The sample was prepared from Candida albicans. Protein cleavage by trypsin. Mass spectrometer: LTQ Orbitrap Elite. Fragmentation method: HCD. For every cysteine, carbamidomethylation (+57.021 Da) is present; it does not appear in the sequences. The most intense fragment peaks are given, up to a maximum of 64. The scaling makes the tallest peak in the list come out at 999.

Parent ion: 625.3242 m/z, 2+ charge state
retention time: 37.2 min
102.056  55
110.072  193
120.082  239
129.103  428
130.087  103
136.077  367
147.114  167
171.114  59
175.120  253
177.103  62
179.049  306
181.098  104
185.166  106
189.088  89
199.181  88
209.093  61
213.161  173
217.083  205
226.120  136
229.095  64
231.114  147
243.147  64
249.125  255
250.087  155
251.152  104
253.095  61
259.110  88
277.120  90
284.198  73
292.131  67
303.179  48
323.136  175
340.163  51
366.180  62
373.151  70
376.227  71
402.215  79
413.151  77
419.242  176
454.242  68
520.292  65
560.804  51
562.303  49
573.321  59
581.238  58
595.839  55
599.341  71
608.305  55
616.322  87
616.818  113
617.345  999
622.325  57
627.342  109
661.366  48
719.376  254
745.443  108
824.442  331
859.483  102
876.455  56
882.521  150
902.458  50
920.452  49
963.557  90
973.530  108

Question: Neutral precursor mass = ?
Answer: The value is 1248.634 Da, the product of (m/z − 1.00728) and 2.

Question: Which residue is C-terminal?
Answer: R (arginine).

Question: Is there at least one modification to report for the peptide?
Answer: No modifications to list.

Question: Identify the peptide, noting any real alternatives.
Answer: EFNNKPTPFR
Estimated confidence: high, 99%
Could also be: none

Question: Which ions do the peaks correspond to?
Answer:
a1 102.056
F immonium 120.082
y1 175.120
a2 249.125
b2-H2O 259.110
b2 277.120
b3-H2O 373.151
y3-NH3 402.215
y3 419.242
internal-NNKP 454.242
y4 520.292
y9^2 560.804
prec-H2O^2 616.322
y5 617.345
y6 745.443
y7 859.483
y8 973.530

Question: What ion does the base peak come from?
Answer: Peak at m/z 617.345, assigned y5: the last 5 residues (PTPFR), charge 1+.

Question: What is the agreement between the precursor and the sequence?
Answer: Theory gives m/z 625.3198; the error is then +7.0 ppm.